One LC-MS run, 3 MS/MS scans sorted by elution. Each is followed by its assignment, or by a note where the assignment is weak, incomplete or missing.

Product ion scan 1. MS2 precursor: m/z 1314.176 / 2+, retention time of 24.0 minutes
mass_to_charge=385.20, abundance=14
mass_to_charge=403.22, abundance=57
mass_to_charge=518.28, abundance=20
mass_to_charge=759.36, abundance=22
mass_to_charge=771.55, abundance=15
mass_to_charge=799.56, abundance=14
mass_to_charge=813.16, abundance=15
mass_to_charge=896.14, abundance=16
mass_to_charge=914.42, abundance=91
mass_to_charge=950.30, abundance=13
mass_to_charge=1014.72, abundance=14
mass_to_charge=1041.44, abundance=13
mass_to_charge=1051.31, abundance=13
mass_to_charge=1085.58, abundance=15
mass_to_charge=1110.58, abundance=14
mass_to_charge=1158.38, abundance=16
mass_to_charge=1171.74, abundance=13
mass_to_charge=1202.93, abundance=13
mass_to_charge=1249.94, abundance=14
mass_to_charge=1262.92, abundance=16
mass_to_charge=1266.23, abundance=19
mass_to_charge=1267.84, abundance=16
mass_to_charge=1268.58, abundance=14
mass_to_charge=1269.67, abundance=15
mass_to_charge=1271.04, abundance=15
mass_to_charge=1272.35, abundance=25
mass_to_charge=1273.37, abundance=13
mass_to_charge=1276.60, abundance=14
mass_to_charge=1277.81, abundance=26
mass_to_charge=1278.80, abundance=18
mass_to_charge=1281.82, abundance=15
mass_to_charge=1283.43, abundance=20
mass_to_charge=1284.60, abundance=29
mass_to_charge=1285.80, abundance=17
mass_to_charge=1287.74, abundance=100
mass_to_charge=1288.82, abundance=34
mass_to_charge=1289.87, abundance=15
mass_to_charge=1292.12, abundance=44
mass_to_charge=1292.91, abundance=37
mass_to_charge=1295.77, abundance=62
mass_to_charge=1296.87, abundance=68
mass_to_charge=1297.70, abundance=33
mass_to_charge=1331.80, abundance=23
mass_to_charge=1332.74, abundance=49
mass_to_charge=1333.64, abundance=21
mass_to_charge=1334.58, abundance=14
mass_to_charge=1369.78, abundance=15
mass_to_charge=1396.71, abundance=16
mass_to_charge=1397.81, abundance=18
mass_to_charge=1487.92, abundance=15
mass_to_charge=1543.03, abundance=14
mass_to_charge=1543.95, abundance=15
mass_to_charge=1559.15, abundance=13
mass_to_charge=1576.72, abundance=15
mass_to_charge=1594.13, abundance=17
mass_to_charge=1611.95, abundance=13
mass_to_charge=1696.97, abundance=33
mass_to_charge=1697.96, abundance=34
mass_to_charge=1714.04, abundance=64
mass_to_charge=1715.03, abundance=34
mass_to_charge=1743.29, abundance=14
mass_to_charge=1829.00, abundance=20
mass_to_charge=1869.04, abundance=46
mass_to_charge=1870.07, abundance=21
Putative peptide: RVEESVVNQGWITLQEAGIN(+0.98)LDR (0.85)
Chemical formula: C113H183N33O39
Calculated monoisotopic mass: 2626.3351 Da
Bonds covered: 9 of 22
Protein match: Bifunctional ligase/repressor BirA (birA, P06709)
Protein positions: 213-235
Assignments: 403.22 y3 +LDR; 518.28 y4 +N(+0.98); 759.36 y7 +AGI; 1829.00 y16; 385.20 b3 +RVE; 799.56 b7; 1041.44 b9 +NQ; 1284.60 b11 +GW; 1397.81 b12 +I; 1611.95 b14 +TL; 1869.04 b16 +QE; 771.55 a7; 1369.78 a12; 1285.80 b11 iso1; 1870.07 b16 iso1

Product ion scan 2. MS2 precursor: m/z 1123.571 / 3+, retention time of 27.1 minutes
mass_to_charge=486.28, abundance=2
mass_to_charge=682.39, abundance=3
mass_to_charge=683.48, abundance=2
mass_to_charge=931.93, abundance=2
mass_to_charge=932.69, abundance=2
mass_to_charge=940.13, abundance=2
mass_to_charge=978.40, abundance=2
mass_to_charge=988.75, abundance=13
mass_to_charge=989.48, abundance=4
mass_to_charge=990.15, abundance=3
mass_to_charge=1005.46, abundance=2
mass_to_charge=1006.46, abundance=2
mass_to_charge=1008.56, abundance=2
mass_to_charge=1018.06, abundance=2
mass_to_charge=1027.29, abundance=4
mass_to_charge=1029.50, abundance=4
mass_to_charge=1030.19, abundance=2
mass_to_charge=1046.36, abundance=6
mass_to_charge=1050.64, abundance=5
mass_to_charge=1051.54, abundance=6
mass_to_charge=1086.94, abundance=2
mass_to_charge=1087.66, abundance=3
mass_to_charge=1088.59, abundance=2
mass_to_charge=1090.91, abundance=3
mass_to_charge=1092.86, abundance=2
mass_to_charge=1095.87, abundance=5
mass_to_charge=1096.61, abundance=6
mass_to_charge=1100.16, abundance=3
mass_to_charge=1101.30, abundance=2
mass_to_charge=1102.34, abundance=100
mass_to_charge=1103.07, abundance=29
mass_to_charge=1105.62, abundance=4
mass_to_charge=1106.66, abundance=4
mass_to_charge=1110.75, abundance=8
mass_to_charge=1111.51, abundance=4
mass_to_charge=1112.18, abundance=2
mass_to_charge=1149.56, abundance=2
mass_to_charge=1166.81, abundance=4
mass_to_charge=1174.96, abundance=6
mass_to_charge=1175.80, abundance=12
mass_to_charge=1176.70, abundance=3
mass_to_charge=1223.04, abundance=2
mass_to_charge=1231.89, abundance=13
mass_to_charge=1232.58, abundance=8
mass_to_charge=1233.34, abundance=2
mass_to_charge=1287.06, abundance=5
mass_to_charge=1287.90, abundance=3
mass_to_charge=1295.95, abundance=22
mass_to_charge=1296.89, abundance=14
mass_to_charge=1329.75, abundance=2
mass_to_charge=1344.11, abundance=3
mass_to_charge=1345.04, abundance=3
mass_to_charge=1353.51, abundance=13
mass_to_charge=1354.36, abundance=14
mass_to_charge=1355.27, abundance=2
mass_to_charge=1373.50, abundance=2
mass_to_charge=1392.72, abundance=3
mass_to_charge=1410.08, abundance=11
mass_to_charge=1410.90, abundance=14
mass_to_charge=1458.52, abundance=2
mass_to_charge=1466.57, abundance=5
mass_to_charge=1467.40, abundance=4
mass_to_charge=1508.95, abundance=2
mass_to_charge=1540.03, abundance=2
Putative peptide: AFAM(+15.99)IIDKLEEDISSSMTNSTAASRPPVTLR picked at isotope +1 (0.25) / AFAM(+15.99)IIDKLEEDISSSMTN(+0.98)STAASRPPVTLR (0.10)
Assignments for the first candidate: 682.39 y6; 988.75 y19++; 1046.36 y20++ +D; 1110.75 y21++ +E; 1231.89 y23++ +LE; 1295.95 y24++ +K; 1353.51 y25++ +D; 1410.08 y26++ +I; 1466.57 y27++ +I; 1392.72 b12; 1102.34 y21-NH3++

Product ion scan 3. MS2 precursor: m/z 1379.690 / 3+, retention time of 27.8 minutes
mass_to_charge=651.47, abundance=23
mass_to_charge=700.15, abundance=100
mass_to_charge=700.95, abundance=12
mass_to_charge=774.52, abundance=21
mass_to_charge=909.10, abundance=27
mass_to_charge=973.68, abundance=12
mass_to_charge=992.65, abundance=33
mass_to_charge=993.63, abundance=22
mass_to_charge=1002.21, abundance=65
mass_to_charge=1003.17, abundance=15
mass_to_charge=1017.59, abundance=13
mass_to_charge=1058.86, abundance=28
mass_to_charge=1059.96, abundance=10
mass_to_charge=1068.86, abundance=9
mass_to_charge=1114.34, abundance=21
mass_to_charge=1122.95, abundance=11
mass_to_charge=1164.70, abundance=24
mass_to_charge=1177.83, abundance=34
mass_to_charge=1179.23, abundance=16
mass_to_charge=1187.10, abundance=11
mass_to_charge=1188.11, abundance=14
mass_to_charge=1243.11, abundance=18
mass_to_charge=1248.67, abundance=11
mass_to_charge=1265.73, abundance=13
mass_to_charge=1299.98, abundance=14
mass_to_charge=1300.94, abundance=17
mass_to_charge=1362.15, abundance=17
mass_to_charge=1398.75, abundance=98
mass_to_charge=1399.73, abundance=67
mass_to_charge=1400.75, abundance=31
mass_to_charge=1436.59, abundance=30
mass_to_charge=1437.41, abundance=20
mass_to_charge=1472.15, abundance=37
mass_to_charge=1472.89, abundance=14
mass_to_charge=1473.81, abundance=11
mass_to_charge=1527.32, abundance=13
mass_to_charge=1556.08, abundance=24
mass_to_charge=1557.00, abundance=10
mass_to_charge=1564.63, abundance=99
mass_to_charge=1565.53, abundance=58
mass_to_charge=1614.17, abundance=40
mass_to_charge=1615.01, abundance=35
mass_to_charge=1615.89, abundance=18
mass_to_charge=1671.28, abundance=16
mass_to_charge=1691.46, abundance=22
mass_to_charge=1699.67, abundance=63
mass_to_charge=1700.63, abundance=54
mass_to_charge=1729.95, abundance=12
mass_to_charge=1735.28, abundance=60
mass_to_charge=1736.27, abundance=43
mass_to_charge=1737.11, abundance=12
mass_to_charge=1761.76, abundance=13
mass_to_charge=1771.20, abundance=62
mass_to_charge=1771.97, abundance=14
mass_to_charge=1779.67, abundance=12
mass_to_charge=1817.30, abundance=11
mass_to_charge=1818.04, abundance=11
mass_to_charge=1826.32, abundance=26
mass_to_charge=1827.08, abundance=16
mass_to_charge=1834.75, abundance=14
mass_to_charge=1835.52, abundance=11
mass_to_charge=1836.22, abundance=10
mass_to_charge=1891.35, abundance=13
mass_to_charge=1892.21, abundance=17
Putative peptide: QNLLQAAGNVGQASGELLQQ(+0.98)IGESDTDPHFQDALMQLAK (0.50) / QNLLQAAGNVGQASGELLQ(+0.98)QIGESDTDPHFQDALMQLAK (0.25) / QNLLQAAGNVGQASGELLQQIGESDTDPHFQ(+0.98)DALMQLAK (0.05)
The site of the modification is ambiguous.
Assignments for the first candidate: 774.52 y7; 1017.59 y9 +QD; 1164.70 y10 +F; 1398.75 y12 +PH; 700.15 y12++; 1729.95 y15 +DTD; 909.10 y16++ +S; 973.68 y17++ +E; 1002.21 y18++ +G; 1058.86 y19++ +I; 1122.95 y20++ +Q(+0.98); 1187.10 y21++ +Q; 1436.59 y26++; 1472.15 y27++ +A; 1564.63 y29++ +GQ; 1614.17 y30++ +V; 1671.28 y31++ +N; 1699.67 y32++ +G; 1735.28 y33++ +A; 1771.20 y34++ +A; 1834.75 y35++ +Q; 1891.35 y36++ +L; 1265.73 b13; 1527.32 y28-H2O++; 992.65 b10-NH3; 1248.67 b13-NH3; 651.47 b6-NH3 or y11++; 993.63 b10-NH3 iso1; 1399.73 y12 iso1

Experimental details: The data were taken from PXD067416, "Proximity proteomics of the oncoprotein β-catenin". Species sampled: Homo sapiens. Proteolysis was carried out with trypsin. Fragmentation: CID; instrument: LTQ Orbitrap Velos. Fragment m/z values are accurate only to about 0.5.